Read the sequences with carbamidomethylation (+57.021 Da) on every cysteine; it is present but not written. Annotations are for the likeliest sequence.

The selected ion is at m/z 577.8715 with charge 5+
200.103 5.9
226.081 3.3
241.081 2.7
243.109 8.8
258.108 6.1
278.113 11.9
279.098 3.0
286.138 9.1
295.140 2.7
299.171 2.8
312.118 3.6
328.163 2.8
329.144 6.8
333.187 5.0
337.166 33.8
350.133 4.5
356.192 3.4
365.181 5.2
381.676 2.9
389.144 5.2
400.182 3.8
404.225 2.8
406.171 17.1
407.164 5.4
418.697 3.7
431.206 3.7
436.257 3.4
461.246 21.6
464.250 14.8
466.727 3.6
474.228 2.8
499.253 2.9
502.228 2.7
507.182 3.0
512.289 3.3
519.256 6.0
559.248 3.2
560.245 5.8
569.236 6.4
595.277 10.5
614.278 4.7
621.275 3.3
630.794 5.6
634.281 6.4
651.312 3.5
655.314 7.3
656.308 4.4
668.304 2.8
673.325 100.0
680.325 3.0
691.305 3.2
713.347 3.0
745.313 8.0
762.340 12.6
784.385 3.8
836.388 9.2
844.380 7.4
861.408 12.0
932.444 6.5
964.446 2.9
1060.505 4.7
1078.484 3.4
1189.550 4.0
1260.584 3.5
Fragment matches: 333.187 y(3)+ +TGR, 404.225 y(4)+ +A, 461.246 y(5)+ +G, 673.325 y(7)+ +PN[Deamidated], 337.166 y(7)++, 836.388 y(8)+ +Y, 418.697 y(8)++, 964.446 y(9)+ +Q, 1078.484 y(10)+ +N, 621.275 y(11)++ +Y, 356.192 b(4)+, 519.256 b(5)+ +Y, 634.281 b(6)+ +D, 762.340 b(7)+ +Q, 861.408 b(8)+ +V, 932.444 b(9)+ +A, 1060.505 b(10)+ +Q, 1189.550 b(11)+ +E, 1260.584 b(12)+ +A, 559.248 y(6)-NH3+, 655.314 y(7)-H2O+, 328.163 y(7)-H2O++, 502.228 b(5)-NH3+, 745.313 b(7)-NH3+, 844.380 b(8)-NH3+, 200.103 internal-AQ, 243.109 internal-NQ, 258.108 internal-QE, 278.113 internal-NY, 279.098 internal-YD, 286.138 internal-AVD, 299.171 internal-QVA, 329.144 internal-AQE, 400.182 internal-AQEA, 406.171 internal-YNQ, 569.236 internal-YNQY
Match: LAGNYDQVAQEAVDAVYNQYPN[Deamidated]GATGR - near certain
Theoretical neutral mass: 2884.3264 Da
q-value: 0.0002
Neutral mass: 2884.321 Da

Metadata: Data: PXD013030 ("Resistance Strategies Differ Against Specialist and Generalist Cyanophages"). Sample conditions: organism: Synechococcus; treatment: uninfected. enzyme=trypsin. Spectra from Q Exactive, fragmentation method HCD.